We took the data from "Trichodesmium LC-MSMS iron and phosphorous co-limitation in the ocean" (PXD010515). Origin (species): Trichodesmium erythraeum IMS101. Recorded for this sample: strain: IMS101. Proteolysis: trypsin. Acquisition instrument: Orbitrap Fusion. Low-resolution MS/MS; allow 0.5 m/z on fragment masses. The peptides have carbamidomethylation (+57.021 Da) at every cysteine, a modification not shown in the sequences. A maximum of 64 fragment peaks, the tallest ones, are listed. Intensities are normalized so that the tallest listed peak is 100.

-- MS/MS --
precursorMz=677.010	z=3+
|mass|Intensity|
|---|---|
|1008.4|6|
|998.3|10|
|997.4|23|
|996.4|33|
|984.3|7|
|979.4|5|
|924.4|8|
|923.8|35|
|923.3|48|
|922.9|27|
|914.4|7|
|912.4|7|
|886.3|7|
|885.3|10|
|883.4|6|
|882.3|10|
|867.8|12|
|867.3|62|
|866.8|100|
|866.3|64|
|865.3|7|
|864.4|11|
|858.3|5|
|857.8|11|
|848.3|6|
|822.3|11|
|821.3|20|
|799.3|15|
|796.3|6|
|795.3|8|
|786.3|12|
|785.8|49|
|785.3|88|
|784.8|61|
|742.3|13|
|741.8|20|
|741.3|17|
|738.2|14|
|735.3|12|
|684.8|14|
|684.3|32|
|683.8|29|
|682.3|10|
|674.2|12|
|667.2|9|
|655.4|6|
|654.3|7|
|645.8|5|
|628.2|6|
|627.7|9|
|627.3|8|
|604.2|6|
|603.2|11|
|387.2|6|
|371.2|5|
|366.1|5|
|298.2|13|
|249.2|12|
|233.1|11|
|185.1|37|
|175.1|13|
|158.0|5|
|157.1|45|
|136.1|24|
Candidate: ALLYSDITRPGGNMYTTR 99%
Cleavages seen: 9 of 17; Protein: Allophycocyanin, beta subunit (Tery_3649, Q10YG1); Location: 59-76; Protein's organism: Trichodesmium erythraeum; Precursor neutral mass: 2028.008 Da; Order taken from the database: A1-L2, T8-R9, P10-G12, N13-T17
Peak assignments:
175.1 → y_1
785.3 → y_6
996.4 → y_9
627.7 → y_11++
684.3 → y_12++
741.8 → y_13++
784.8 → y_14++
866.8 → y_15++
923.3 → y_16++
185.1 → b_2
298.2 → b_3
654.3 → y_5-NH3
882.3 → y_8-NH3
157.1 → a_2 or y_1-H2O
136.1 → Imm-Y
883.4 → y_8-NH3 isotope
997.4 → y_9 isotope